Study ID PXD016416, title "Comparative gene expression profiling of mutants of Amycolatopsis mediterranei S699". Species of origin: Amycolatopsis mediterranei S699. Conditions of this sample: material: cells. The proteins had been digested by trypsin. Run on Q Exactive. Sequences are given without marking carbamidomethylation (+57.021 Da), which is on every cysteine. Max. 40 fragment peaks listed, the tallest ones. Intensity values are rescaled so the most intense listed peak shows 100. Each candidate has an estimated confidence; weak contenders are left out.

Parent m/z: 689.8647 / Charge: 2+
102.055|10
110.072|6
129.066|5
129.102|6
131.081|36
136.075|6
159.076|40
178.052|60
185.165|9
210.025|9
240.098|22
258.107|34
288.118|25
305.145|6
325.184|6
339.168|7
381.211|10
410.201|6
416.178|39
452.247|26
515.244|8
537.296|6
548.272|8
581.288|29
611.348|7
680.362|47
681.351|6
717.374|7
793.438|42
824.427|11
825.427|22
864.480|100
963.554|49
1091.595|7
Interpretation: SAEQVALVEAYAK
Confidence: secure
Molecular formula: C61H99N15O21; Monoisotopic mass: 1377.7140 Da; Error: +0.6 ppm; Matched intensity: 76%; Bond coverage: 9 of 12; Species: Amycolatopsis mediterranei
Peak assignments:
  381.211 y3
  452.247 y4
  581.288 y5
  680.362 y6
  793.438 y7
  864.480 y8
  963.554 y9
  1091.595 y10
  159.076 b2
  288.118 b3
  416.178 b4
  515.244 b5
  129.102 y1-H2O
  537.296 y10-H2O 2+
  131.081 a2
  681.351 precursor-NH3 2+
  240.098 int EQ-H2O
  258.107 int EQ
  102.055 imm. E
  136.075 imm. Y